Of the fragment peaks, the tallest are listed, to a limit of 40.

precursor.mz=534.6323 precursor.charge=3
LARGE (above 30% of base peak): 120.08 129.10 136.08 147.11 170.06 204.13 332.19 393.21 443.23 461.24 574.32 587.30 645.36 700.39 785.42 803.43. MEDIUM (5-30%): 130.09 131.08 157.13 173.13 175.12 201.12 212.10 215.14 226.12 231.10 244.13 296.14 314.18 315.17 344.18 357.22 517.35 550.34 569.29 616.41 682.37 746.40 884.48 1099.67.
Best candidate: DKITELVGTAIEQGK (prob. 99%)
Modifications: none; Precursor error: +4.9 ppm; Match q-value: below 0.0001
Annotated peaks:
129.10: y1-H2O
130.09: y1-NH3
147.11: y1
204.13: y2
215.14: internal-IT
226.12: b2-H2O
231.10: internal-TE
244.13: b2
314.18: y3-H2O
315.17: y3-NH3
332.19: y3
344.18: internal-ITE
357.22: b3
393.21: y8-H2O^2
443.23: y4-H2O
461.24: y4
569.29: b5-H2O
574.32: y5
587.30: b5
645.36: y6
682.37: b6-H2O
700.39: b6
746.40: y7
785.42: y8-H2O
803.43: y8
884.48: y9-H2O

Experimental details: The sample comes from Maribacter sp. MAR_2009_72. Cleavage enzyme: trypsin. The measurements used Q Exactive HF as the mass spectrometer and HCD for fragmentation.